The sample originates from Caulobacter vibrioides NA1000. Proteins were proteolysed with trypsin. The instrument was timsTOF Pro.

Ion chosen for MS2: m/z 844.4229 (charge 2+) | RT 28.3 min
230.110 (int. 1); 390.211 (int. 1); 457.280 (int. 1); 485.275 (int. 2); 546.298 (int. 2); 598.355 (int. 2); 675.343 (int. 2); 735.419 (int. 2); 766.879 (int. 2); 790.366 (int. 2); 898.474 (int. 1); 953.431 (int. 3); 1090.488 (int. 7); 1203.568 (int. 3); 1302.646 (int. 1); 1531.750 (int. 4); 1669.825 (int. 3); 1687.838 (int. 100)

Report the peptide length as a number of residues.
The peptide is 16 residues long.

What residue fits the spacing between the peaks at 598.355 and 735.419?
Taking the difference yields 137.064, in agreement with histidine (H), residue mass 137.059.

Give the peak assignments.
390.211 y4; 546.298 y6 +GV; 675.343 y7 +E; 790.366 y8 +D; 953.431 y9 +Y; 1090.488 y10 +H; 1203.568 y11 +I; 1302.646 y12 +V; 1531.750 y14 +TQ; 485.275 b5; 598.355 b6 +I; 735.419 b7 +H; 898.474 b8 +Y; 1687.838 precursor

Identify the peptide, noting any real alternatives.
  GVTQVIHYDEGVGTGR [0.99]

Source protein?
Potassium binding protein Kbp (CCNA_02779, A0A0H3C9Z0), residues 37 to 52.

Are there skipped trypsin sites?
No site was missed.

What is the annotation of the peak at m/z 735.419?
m/z 735.419 is assigned as b7, that is, the first 7 residues (GVTQVIH), charge 1+.